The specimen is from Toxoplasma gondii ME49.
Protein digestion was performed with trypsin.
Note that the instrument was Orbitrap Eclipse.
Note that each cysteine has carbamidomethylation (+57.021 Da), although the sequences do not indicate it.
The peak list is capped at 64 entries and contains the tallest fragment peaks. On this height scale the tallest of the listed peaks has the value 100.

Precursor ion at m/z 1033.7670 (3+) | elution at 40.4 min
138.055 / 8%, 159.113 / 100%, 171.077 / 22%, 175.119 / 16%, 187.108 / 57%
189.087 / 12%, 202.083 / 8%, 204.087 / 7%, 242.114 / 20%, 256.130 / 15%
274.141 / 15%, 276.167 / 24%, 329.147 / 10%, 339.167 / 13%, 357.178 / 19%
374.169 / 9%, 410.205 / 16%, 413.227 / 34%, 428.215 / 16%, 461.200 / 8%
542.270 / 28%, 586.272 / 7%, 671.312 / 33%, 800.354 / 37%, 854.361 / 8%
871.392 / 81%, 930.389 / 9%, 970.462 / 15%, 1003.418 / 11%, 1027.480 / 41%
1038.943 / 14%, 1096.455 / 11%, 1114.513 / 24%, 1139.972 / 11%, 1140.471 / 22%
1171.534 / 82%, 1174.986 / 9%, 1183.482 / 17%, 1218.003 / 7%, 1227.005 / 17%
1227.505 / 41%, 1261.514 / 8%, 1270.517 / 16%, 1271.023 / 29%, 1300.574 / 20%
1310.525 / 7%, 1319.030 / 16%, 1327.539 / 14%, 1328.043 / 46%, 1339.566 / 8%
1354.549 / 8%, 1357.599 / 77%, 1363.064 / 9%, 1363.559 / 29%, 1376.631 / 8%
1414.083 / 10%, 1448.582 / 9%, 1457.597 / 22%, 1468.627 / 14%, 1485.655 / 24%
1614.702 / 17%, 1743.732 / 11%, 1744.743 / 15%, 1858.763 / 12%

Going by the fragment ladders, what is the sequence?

Charge 3+ and m/z 1033.7670 put the neutral mass of the precursor at 3098.279 Da.

y-ion ladder, read starting at the C-terminus, from H2O plus a proton (19.018):
y1 175.119: +156.101 = R
y2 276.167: +101.048 = T
y3 413.227: +137.060 = H
y4 542.270: +129.043 = E
y5 671.312: +129.042 = E
y6 800.354: +129.042 = E
y7 871.392: +71.038 = A
y8 970.462: +99.070 = V
y9 1027.480: +57.018 = G
y10 1114.513: +87.033 = S
y11 1171.534: +57.021 = G
y12 1300.574: +129.040 = E
y13 1357.599: +57.025 = G
y14 1485.655: +128.056 = Q
y15 1614.702: +129.047 = E
y16 1743.732: +129.030 = E
y17 1858.763: +115.031 = D
Last y ion to MH+: 1240.52 = an unassigned stretch

b ions read from the N-terminal end; the starting point is a proton (1.007):
b2 187.108: +186.101 = possibly S + V (order not shown)
b3 274.141: +87.033 = S

Joining the ladders at b 274.141 and y 1858.763: 967.39 = an unassigned stretch

Partial sequence: [186.101]S[967.39]DEEQGEGSGVAEEEHTR.

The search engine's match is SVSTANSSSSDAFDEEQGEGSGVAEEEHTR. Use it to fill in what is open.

186.101: SV, 186.100 by calculation
967.39: TANSSSSDAF, 967.388 by calculation
Total: 3098.282 Da calculated, 3098.279 Da from the precursor.

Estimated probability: 99%
Fragment ions:
159.113 a2
1171.534 y11
871.392 y7
1357.599 y13
187.108 b2
1027.480 y9
1227.505 y23^2+ isotope
800.354 y6
413.227 y3
671.312 y5
1271.023 y24^2+ isotope
1363.559 y26^2+ isotope
542.270 y4
1485.655 y14
1114.513 y10
276.167 y2
1140.471 y21^2+ isotope
171.077 int(ST-H2O)
1300.574 y12
357.178 b4-H2O
1183.482 y22^2+
1614.702 y15
1227.005 y23^2+
428.215 b5-H2O
1319.030 y25-NH3^2+
1270.517 y24^2+
175.119 y1
256.130 b3-H2O
970.462 y8
274.141 b3
1744.743 y16 isotope
1038.943 y19^2+
1327.539 y25^2+
1468.627 y14-NH3
1858.763 y17
189.087 int(ST)
1003.418 y18^2+
1139.972 y21^2+
1096.455 y20^2+
1743.732 y16
1174.986 y22-NH3^2+
1448.582 y28-NH3^2+
1363.064 y26^2+
374.169 int(STAN)
202.083 int(NS)
1354.549 y26-NH3^2+
854.361 y7-NH3
1261.514 y24-H2O^2+
1218.003 y23-H2O^2+
586.272 y11^2+